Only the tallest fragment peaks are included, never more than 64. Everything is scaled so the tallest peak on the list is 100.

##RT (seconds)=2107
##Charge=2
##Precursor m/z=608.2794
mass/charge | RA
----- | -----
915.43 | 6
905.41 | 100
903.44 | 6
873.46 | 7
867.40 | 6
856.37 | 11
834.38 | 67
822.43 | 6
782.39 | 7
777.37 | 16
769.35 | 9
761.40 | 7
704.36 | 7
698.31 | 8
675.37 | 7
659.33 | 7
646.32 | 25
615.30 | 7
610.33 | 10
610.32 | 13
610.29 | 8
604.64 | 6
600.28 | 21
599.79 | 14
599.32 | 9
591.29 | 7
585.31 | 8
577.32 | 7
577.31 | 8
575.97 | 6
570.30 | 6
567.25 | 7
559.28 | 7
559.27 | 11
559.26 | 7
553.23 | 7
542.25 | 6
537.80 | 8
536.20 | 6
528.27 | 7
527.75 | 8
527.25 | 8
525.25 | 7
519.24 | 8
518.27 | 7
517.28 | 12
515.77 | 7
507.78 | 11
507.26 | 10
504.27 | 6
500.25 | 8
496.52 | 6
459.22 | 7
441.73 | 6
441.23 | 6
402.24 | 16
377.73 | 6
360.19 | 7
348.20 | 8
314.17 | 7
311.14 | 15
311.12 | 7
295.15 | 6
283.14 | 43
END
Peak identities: [(402.24, "y3+ +VQR"), (517.28, "y4+ +D"), (646.32, "y5+ +E"), (777.37, "y6+ +M"), (834.38, "y7+ +G"), (905.41, "y8+ +A"), (311.14, "b2+ +YF"), (500.25, "y4-NH3+"), (283.14, "a2+")]
Sequences that fit: {"YFAGMEDVQR": "very strong"}
Elemental formula: C53H78N14O17S | Calculated mass: 1214.5390 Da | Mass error: +4.3 ppm | Share of listed intensity explained: 42% | Bond coverage: 6 of 9 | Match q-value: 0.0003 | Species: Phocaeicola dorei | Residues the ladder does not order: Y1-F2, V8-R10

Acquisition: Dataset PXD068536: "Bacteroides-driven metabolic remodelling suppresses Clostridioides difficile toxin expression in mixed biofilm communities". The biological material was derived from Phocaeicola dorei CL02T00C15. The study asks how Bacteroides species change Clostridioides difficile toxin expression in mixed biofilms. Proteomics compares Phocaeicola (Bacteroides) dorei biofilms grown alone with biofilms co-cultured with C. difficile, three biological replicates each. Digestion was done with trypsin. Acquired on timsTOF Pro.